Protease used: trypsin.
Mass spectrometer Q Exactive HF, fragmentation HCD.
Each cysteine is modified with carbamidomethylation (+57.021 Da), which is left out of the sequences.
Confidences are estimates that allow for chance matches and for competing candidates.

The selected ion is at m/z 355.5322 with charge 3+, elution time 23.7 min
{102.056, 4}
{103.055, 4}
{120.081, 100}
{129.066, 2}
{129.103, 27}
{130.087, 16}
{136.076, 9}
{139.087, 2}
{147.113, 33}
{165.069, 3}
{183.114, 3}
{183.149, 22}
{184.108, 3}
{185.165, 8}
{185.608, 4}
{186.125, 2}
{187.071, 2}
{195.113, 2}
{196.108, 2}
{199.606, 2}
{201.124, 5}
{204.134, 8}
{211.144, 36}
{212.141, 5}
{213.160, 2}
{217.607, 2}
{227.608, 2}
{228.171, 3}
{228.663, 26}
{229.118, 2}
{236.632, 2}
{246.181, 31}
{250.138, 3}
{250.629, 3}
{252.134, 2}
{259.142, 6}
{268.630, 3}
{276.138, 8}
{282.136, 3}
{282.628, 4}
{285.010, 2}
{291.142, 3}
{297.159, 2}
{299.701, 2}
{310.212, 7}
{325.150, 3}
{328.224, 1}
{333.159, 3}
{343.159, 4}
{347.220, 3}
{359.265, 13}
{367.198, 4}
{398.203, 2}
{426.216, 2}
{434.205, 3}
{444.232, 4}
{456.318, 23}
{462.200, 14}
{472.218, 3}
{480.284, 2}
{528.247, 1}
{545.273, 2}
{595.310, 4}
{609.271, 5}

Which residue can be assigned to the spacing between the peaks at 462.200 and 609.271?
The observed gap, 147.071, agrees with the residue mass of phenylalanine (F), 147.068.

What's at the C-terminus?
Lysine, written K.

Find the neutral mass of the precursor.
Evaluating 3 × (m/z − 1.00728) gives 1063.575 Da.

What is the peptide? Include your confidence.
{"M[+15.9949]KGEFPLVK": "99%"}

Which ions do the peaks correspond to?
120.081: immonium F, 211.144: int. PL, 147.113: y1, 246.181: y2, 129.103: y1-H2O, 228.663: y4++, 456.318: y4, 183.149: int. PL-CO, 130.087: y1-NH3, 462.200: b4, 359.265: y3, 185.165: int. LV-CO, 276.138: b2, 310.212: int. PLV, 212.141: b2-CH4SO, 609.271: b5, 102.056: immonium E, 434.205: a4, 333.159: b3, 228.171: y2-H2O, 213.160: int. LV, 398.203: b4-CH4SO, 187.071: int. GE, 186.125: int. KG, 545.273: b5-CH4SO

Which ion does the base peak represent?
m/z 120.081 is assigned as immonium F, that is, the immonium ion of phenylalanine.

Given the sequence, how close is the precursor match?
Calculation gives m/z 355.5318, hence an error of +1.1 ppm.